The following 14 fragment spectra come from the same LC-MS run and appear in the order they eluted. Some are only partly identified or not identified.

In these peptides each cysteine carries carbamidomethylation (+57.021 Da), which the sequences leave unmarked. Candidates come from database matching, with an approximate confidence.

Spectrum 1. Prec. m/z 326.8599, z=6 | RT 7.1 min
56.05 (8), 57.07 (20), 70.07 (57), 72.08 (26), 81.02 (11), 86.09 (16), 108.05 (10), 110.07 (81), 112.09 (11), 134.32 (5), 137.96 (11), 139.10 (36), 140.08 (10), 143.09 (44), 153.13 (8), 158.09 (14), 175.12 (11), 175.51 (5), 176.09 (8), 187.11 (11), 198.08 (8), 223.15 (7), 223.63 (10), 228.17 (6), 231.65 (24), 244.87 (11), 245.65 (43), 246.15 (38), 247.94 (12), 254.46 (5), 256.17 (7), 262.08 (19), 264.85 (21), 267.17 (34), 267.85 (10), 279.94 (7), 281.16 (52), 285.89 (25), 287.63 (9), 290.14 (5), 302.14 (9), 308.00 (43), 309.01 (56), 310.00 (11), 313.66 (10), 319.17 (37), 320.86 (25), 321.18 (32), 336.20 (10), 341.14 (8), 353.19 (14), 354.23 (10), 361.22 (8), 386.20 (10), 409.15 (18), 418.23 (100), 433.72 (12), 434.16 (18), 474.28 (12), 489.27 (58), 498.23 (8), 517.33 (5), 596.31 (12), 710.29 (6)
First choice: unknown

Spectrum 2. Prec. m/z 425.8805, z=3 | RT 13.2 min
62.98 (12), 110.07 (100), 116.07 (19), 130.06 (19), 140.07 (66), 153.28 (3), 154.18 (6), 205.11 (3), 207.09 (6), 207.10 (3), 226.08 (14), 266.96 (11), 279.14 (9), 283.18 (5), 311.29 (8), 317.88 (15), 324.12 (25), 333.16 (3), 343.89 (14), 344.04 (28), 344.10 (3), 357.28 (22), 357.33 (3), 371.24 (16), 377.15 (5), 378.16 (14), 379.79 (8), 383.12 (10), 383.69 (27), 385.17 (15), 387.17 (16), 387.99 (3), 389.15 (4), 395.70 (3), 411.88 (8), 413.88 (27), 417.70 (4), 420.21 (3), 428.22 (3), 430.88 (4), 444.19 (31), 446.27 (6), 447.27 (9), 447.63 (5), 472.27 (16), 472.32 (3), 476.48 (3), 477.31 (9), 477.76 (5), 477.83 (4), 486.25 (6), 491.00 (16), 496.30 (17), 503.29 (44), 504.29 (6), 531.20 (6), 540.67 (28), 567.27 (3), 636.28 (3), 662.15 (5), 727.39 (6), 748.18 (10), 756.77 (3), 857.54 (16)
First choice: no confident match

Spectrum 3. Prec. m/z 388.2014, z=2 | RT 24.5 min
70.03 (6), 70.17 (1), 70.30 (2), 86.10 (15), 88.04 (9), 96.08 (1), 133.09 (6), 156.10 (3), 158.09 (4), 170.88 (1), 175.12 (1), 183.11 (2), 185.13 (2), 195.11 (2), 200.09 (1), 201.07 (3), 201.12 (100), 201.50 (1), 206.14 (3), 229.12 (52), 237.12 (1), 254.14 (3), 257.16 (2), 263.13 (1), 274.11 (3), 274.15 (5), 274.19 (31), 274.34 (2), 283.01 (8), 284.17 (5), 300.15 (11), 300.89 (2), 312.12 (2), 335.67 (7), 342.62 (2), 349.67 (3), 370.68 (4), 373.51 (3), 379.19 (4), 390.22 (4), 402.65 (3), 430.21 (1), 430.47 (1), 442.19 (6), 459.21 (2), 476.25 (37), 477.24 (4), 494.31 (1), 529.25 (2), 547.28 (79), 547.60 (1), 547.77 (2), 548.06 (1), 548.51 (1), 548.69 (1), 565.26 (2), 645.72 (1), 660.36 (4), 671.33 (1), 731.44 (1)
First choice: DLASDVR (toss-up)
Identified fragments:
mz,ion
201.12,a2+
547.28,y5+
229.12,b2+
476.25,y4+
274.19,y2+
86.10,Imm-L/I
300.15,b3+
88.04,a1+
274.15,y5++
379.19,p-H2O++
158.09,y1-NH3+
660.36,y6+
257.16,y2-NH3+
175.12,y1+

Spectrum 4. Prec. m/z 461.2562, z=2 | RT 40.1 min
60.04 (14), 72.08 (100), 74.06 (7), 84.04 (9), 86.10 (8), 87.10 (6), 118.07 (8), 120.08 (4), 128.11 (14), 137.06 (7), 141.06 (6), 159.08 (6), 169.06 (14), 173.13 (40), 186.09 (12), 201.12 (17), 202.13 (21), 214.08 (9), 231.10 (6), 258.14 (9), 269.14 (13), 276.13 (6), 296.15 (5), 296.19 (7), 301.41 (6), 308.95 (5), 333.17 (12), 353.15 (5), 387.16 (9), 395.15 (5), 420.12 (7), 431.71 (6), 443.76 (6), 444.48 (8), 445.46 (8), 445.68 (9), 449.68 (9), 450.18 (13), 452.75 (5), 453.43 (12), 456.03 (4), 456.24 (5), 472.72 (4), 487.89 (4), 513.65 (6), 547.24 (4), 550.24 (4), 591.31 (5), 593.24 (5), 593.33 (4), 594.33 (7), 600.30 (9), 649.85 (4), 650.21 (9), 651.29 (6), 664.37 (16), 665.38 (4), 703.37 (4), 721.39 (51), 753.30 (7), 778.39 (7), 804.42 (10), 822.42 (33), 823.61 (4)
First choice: VTGAFLEGK (likely)
Identified fragments:
mz,ion
72.08,Imm-V
721.39,y7+
173.13,a2+
822.42,y8+
201.12,b2+
664.37,y6+
333.17,y3+
804.42,y8-H2O+
84.04,Imm-E-H2O
258.14,b3+
86.10,Imm-L/I
74.06,Imm-T
159.08,TG internal
703.37,y7-H2O+
593.33,y5+
120.08,Imm-F

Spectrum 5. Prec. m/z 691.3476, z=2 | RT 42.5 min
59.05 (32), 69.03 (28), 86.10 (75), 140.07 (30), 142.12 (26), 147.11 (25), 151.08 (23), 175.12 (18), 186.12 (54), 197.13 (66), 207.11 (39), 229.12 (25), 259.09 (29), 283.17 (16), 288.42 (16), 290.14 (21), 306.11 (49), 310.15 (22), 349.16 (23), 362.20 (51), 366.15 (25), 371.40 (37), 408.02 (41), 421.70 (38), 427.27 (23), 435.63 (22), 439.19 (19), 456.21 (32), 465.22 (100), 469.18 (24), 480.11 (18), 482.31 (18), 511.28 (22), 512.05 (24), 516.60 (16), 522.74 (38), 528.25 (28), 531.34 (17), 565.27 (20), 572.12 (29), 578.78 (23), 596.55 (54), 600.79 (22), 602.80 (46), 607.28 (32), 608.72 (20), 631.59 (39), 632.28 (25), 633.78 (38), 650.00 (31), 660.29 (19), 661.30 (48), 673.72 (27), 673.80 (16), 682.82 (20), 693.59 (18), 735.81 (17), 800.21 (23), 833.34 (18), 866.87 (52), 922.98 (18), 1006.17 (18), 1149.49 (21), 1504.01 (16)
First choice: unidentified

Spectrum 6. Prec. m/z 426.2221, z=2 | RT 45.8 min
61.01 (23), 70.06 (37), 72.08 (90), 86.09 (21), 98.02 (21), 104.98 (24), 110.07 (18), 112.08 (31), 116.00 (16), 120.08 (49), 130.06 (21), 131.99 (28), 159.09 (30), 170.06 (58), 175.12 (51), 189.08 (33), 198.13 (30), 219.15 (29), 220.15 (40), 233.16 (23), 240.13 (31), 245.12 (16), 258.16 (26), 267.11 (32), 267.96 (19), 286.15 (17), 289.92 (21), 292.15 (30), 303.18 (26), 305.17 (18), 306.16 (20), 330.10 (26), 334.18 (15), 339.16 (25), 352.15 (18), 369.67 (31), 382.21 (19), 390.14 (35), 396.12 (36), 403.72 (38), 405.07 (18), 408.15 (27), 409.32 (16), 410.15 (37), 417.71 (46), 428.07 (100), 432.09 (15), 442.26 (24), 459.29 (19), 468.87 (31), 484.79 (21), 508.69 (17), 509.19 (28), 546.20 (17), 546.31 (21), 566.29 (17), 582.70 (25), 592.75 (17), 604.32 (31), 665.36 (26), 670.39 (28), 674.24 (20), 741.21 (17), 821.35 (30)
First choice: no peptide assigned

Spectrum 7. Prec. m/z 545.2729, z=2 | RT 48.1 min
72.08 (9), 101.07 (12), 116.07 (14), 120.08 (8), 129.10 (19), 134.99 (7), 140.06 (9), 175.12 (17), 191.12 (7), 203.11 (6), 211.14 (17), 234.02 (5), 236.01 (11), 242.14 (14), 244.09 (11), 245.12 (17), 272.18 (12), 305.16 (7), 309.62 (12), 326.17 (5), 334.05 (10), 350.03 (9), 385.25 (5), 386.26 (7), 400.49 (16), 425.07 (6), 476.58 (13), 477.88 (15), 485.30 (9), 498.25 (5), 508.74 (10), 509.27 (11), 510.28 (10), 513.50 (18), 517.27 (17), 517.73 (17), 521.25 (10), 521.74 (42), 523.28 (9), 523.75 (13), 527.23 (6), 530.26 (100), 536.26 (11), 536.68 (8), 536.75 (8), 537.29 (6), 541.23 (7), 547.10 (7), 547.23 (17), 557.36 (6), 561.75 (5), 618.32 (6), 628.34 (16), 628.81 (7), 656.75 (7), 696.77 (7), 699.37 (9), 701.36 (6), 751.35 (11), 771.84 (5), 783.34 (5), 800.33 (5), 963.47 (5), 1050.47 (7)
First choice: GDAFANEIPR (likely)
Identified fragments:
mz,ion
175.12,y1+
628.34,y5+
272.18,y2+
536.26,p-H2O++
244.09,b3+
699.37,y6+
536.75,p-NH3++
120.08,Imm-F
385.25,y3+

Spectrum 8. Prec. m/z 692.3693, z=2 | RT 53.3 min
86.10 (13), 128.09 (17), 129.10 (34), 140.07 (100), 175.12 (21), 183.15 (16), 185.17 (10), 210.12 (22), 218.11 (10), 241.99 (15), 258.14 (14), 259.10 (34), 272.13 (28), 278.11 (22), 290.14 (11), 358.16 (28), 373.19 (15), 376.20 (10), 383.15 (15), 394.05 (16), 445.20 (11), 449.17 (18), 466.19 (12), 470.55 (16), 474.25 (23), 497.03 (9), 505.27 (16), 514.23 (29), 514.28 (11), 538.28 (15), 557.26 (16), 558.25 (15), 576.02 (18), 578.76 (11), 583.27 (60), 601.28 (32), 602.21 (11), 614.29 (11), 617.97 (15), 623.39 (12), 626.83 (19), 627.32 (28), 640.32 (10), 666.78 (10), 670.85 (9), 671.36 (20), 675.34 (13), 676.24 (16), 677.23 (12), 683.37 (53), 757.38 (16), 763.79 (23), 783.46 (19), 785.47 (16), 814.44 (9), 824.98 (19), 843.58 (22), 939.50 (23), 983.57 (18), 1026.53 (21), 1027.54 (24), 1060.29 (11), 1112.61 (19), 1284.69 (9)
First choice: VGDETVVIPTPEK (long shot)
Identified fragments:
mz,ion
583.27,b6-H2O+
683.37,p-H2O++
129.10,a2+
601.28,b6+
272.13,b3+
474.25,y4+
783.46,y7+
1112.61,y10+
983.57,y9+
258.14,y2-H2O+
86.10,Imm-L/I
445.20,DETV internal

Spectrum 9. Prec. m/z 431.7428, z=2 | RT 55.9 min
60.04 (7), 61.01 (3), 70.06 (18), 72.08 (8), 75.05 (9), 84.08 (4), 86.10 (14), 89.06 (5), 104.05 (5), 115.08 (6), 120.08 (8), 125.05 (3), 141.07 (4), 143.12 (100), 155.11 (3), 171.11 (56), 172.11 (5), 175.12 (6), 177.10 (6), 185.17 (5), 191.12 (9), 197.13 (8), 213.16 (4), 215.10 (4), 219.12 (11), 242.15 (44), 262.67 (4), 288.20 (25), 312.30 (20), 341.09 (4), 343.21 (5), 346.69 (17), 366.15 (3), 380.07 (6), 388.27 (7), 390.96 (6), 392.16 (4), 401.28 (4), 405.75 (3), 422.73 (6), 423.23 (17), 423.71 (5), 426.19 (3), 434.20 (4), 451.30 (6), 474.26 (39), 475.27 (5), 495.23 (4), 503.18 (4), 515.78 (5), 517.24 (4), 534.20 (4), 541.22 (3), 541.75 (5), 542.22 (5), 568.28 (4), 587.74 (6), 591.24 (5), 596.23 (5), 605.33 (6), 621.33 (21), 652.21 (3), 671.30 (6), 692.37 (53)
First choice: GIAFGELR (toss-up)
Identified fragments:
mz,ion
143.12,a2+
171.11,b2+
692.37,y6+
242.15,b3+
474.26,y4+
288.20,y2+
621.33,y5+
423.23,p-NH3++
346.69,y6++
86.10,Imm-L/I
120.08,Imm-F
175.12,y1+
422.73,p-H2O++

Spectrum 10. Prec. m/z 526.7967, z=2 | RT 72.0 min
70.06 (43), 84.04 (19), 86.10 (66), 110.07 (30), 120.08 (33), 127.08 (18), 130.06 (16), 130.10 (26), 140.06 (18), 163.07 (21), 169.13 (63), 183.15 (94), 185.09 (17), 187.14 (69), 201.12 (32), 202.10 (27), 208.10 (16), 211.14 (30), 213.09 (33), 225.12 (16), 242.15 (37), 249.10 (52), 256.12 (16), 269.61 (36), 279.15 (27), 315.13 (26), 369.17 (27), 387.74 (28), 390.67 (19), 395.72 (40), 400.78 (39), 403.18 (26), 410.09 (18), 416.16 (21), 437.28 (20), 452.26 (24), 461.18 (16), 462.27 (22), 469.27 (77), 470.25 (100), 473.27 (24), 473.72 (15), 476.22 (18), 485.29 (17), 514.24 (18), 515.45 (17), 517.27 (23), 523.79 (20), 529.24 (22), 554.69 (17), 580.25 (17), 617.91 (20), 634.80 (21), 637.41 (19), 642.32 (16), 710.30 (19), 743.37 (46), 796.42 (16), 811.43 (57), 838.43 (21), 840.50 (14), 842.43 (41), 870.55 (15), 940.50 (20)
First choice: unknown

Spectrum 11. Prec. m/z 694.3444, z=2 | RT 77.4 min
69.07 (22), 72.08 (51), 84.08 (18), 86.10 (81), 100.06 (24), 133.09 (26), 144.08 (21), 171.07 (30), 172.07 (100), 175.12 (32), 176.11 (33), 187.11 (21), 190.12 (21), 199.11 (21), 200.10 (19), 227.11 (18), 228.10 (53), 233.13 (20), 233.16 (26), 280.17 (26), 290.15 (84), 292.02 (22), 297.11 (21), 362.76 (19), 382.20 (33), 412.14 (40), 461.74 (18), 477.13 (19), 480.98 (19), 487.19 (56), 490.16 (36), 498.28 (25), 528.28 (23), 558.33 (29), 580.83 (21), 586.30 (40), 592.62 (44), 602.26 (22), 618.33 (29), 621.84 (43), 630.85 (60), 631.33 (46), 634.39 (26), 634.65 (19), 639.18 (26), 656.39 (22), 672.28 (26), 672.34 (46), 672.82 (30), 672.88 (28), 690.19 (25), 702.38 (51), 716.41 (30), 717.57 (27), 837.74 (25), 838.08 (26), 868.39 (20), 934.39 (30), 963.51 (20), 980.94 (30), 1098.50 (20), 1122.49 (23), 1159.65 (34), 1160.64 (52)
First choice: none found

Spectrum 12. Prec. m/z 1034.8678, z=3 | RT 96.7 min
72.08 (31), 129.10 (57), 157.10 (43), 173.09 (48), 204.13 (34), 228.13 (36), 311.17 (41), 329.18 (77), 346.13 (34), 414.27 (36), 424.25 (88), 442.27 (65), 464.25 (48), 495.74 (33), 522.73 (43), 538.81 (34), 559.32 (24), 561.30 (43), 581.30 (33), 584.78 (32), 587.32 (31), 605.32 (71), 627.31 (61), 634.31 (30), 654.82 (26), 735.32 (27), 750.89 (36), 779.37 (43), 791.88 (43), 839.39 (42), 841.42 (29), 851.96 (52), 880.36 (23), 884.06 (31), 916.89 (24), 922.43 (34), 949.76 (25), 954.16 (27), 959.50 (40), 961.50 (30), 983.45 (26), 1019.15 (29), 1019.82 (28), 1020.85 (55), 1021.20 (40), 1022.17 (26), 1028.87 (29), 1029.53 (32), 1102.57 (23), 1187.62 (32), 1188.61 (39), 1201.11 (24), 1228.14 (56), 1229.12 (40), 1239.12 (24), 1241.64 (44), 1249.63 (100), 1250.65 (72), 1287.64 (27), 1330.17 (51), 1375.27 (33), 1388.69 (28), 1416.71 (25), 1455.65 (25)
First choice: not identified

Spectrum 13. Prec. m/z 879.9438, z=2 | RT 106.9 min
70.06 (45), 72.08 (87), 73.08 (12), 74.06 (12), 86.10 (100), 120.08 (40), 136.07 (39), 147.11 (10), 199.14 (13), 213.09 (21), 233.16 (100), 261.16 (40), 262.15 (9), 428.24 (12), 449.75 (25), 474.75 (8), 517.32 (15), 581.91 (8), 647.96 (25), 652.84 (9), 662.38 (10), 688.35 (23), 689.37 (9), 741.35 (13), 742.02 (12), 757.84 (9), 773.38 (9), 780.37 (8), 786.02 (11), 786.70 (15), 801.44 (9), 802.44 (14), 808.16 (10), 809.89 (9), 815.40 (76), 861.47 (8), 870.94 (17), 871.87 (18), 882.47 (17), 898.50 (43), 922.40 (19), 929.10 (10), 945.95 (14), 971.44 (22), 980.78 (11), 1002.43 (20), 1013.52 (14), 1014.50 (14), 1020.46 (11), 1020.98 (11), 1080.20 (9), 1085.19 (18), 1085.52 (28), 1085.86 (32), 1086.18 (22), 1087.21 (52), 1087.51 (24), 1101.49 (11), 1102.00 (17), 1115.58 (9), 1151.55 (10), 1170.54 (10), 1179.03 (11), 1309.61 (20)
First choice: none found

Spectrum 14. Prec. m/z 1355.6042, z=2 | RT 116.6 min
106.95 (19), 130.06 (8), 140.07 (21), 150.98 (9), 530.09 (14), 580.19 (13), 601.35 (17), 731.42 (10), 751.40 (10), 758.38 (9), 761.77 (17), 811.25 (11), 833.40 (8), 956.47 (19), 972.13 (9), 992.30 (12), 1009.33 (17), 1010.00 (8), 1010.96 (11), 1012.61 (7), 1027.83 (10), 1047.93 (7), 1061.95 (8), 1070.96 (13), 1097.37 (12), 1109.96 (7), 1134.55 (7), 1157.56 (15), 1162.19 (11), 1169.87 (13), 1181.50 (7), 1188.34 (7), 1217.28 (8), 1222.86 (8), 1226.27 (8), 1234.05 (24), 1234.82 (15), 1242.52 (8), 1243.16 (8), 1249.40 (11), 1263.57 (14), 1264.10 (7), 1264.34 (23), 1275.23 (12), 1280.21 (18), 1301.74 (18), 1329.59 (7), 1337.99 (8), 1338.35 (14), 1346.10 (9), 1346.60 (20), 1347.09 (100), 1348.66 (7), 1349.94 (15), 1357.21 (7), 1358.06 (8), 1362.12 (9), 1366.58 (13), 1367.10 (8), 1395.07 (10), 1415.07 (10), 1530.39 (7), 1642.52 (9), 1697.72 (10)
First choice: not identified

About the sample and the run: The analysed material came from Haloferax mediterranei ATCC 33500. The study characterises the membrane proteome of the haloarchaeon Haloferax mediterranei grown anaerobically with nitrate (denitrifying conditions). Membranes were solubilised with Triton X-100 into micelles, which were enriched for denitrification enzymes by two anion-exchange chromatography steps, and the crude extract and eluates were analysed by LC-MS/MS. Experimental condition: strain: R-4 (ATCC 33500); material: membrane fraction (detergent micelles); genotype: wild type; treatment: anaerobic with 50 mM nitrate (denitrifying); time: 6 days anaerobic incubation; medium: 20% salt water with 0.5% yeast extract; extract: Triton X-100 solubilised membrane proteins; method: reversed-phase peptide LC, positive ESI QTOF, Auto MS/MS. Digest: trypsin. Fragmentation was carried out by CID.